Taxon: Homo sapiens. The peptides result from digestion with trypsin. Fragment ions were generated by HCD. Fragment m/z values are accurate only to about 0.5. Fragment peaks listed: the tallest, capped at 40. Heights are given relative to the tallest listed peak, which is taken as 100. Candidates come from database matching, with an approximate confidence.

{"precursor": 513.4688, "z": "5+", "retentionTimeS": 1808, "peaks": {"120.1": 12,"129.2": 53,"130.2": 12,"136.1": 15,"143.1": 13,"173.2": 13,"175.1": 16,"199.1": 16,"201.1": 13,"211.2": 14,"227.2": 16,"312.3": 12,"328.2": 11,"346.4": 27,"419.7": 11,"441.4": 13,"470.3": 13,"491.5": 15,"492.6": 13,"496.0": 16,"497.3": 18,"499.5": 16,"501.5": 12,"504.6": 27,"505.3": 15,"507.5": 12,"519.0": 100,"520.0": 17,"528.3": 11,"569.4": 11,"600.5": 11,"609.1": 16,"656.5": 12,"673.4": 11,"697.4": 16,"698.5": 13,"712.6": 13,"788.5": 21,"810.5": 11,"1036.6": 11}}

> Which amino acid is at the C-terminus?
Arginine (R).

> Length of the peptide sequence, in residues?
Number of residues: 23.

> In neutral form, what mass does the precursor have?
It is 2562.308 Da, since (m/z − 1.00728) × 5 gives that value.

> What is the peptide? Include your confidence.
AAEVVKNTNAAEESLPEIQKEHR (confidence 0.99)

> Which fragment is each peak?
143.1 is b(2), 175.1 is y(1), 312.3 is y(2), 441.4 is y(3), 470.3 is b(5), 519.0 is y(8)^2, 569.4 is y(4), 697.4 is y(5), 712.6 is b(7), 810.5 is y(6), 1036.6 is y(8)